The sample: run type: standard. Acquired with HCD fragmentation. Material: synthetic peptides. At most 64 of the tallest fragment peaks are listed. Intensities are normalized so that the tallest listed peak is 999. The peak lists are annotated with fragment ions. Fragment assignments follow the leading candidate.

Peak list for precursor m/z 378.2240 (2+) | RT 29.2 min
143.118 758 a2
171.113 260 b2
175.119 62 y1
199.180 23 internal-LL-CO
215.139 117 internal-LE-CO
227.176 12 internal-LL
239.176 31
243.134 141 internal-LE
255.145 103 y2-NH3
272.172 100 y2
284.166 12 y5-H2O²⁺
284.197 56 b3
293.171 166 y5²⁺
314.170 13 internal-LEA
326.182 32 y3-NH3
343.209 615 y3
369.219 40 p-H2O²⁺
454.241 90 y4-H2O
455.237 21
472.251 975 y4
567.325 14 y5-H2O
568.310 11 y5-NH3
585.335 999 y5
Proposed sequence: GLLEAPR (0.99)
PTMs: none; Calculated mass: 754.4337 Da; Observed mass: 754.433 Da